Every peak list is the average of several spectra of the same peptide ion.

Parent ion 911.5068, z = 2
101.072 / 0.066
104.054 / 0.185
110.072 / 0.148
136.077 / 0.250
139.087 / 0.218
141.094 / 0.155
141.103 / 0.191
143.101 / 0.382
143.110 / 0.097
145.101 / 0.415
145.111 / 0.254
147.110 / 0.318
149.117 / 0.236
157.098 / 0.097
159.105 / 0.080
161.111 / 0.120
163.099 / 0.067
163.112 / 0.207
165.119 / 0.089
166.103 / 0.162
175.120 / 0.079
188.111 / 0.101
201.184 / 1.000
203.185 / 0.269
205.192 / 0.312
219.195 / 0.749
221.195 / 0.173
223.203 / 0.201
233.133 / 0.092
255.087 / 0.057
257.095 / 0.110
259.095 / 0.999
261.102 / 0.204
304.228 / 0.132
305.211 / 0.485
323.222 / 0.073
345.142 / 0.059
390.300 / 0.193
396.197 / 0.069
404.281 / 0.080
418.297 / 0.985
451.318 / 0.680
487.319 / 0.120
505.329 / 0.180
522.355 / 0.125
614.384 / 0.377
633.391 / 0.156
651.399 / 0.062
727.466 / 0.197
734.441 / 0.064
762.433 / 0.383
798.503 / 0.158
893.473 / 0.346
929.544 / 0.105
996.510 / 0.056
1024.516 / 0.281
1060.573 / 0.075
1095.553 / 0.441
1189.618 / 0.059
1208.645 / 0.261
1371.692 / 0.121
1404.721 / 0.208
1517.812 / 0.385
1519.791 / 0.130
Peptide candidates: {"(+304.21)-ISQEMMALYK(+304.21)": 0.99}
Molecular formula: C67[13C]14H136N18[15N]2O22S2 | Theoretical neutral mass: 1820.9990 Da | Bonds covered: 9 of 9 | Species: Escherichia coli | Order not fixed by the main ion series: none
Peaks accounted for:
m/z 101.072: imm Q
m/z 104.054: imm M
m/z 136.077: imm Y
m/z 305.211: tag ion
m/z 345.142: int(SQE)
m/z 390.300: a1
m/z 418.297: b1
m/z 451.318: y1
m/z 487.319: b2-H2O
m/z 505.329: b2
m/z 614.384: y2
m/z 633.391: b3
m/z 727.466: y3
m/z 734.441: a4
m/z 762.433: b4
m/z 798.503: y4
m/z 893.473: b5
m/z 929.544: y5
m/z 996.510: a6
m/z 1024.516: b6
m/z 1060.573: y6
m/z 1095.553: b7
m/z 1189.618: y7
m/z 1208.645: b8
m/z 1371.692: b9
m/z 1404.721: y9

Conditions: organism=Escherichia coli. Fragmentation technique: HCD.